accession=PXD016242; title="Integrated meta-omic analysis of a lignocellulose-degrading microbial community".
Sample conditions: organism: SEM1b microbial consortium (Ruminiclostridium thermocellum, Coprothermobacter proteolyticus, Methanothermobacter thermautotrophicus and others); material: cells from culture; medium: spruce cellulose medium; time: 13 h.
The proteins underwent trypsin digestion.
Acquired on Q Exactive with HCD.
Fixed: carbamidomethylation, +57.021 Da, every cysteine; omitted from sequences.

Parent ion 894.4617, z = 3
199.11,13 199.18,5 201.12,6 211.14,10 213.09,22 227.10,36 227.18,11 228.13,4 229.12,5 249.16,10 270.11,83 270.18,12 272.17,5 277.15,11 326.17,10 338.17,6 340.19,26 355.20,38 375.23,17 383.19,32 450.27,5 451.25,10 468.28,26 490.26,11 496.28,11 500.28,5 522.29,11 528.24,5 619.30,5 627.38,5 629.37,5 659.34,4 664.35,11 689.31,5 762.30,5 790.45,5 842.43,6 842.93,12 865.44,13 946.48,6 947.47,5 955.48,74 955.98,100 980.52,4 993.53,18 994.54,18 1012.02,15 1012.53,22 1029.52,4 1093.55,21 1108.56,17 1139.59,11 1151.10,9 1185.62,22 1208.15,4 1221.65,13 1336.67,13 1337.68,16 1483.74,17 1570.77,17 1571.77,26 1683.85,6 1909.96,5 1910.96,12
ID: GPDLIYLPELSFDIDKFVEDVTR
Chance of being right: 99%
Modified residues: none
Elemental formula: C124H189N27O39
Share of listed intensity explained: 84%
Cleavages seen: 16 of 22
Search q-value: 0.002
Neutral mass: 2680.363 Da
Fragment matches:
375.23 y3
490.26 y4
619.30 y5
865.44 y7
993.53 y8
1108.56 y9
1221.65 y10
1336.67 y11
1483.74 y12
1570.77 y13
1683.85 y14
842.43 y14++
1909.96 y16
955.48 y16++
1012.02 y17++
1093.55 y18++
270.11 b3
383.19 b4
496.28 b5
659.34 b6
946.48 y16-H2O++
355.20 a4
468.28 a5
199.11 int PE-CO
199.18 int LI-CO
201.12 int LS
211.14 int LP
213.09 int PD
227.10 int PE
227.18 int LI
229.12 int DL
249.16 int IY-CO
277.15 int IY
326.17 int PDL
340.19 int LPE
689.31 int PELSFD
842.93 y14++ iso1
955.98 y16++ iso1
994.54 y8 iso1
1012.53 y17++ iso1
1337.68 y11 iso1
1571.77 y13 iso1